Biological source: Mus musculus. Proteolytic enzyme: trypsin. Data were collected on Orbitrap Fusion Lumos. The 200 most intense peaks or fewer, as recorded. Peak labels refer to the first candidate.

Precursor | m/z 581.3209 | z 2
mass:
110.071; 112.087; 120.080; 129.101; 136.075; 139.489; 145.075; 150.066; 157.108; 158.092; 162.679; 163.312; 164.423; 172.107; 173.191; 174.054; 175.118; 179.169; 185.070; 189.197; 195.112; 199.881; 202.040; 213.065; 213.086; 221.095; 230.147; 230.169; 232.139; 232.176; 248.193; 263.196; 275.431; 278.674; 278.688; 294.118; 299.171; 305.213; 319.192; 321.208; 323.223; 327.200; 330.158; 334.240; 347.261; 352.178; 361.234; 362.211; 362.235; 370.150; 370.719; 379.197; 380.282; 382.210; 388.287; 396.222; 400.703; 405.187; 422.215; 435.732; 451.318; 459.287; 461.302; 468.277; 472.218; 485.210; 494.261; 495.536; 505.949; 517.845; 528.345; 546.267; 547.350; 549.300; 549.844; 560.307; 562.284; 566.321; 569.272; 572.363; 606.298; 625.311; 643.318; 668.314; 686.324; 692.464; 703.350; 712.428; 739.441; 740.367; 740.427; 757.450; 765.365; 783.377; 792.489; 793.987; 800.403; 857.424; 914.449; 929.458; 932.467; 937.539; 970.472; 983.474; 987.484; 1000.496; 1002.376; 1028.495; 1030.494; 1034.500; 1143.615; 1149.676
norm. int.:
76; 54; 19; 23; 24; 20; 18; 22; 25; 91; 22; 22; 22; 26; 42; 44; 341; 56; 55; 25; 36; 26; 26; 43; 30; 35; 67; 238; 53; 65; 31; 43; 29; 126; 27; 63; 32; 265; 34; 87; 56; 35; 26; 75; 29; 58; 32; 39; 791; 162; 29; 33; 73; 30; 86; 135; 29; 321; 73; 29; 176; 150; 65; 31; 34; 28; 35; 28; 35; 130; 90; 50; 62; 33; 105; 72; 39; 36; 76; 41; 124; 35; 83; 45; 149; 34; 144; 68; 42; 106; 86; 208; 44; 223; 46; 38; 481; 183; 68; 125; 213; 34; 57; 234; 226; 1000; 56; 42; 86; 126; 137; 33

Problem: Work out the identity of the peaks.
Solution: 175.12 = y1 +R, 232.14 = y2 +G, 422.22 = y3 +W[+3.9949], 606.30 = y5 +PS, 703.35 = y6 +P, 352.18 = y6^2+, 800.40 = y7 +P, 400.70 = y7^2+, 362.24 = b1 +[+304.2071]-G, 459.29 = b2 +P, 740.43 = b5 +PPS, 157.11 = y1-H2O, 158.09 = y1-NH3, 405.19 = y3-NH3, 686.32 = y6-NH3, 783.38 = y7-NH3, 334.24 = a1, 528.35 = a3, 712.43 = a5, 379.20 = int. PPPS, 472.22 = int. PPSW[+3.9949], 569.27 = int. PPPSW[+3.9949], 112.09 = imm(R-NH3), 305.21 = cleaved tag

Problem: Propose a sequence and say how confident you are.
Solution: [+304.2071]-GPPPSW[+3.9949]GR
Est. probability: 90%

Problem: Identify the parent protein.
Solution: Serine/arginine-rich splicing factor 3 (Srsf3, P84104), residues 91 to 98.